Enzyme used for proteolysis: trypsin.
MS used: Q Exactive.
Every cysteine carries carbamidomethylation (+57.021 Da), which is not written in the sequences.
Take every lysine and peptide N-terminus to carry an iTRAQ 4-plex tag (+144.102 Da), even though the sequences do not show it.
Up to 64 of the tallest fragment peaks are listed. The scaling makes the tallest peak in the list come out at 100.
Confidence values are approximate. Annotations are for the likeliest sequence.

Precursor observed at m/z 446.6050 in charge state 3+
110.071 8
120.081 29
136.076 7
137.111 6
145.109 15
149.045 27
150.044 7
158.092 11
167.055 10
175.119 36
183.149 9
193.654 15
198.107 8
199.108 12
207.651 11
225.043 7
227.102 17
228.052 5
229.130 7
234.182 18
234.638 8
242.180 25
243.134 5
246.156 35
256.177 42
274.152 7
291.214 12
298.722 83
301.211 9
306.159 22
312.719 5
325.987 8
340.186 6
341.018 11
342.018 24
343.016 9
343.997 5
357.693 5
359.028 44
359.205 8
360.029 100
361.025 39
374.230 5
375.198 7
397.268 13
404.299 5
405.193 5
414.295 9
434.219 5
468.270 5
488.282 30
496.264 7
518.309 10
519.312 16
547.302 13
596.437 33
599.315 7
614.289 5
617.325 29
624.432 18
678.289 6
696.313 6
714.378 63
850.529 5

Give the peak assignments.
| m/z | ion |
|---|---|
| 175.12 | y1 |
| 246.16 | y2 |
| 375.20 | y3 |
| 488.28 | y4 |
| 617.33 | y5 |
| 714.38 | y6 |
| 357.69 | y6^2 |
| 301.21 | b1 |
| 414.30 | b2 |
| 207.65 | b2^2 |
| 256.18 | b3^2 |
| 624.43 | b4 |
| 312.72 | b4^2 |
| 850.53 | b6 |
| 158.09 | y1-NH3 |
| 229.13 | y2-NH3 |
| 599.32 | y5-H2O |
| 397.27 | b2-NH3 |
| 596.44 | a4 |
| 340.19 | int. IPE |
| 145.11 | whole tag |

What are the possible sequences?
RIPIPELEAR
How sure: 99%

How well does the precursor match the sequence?
The error is -1.3 ppm relative to the theoretical m/z of 446.6056.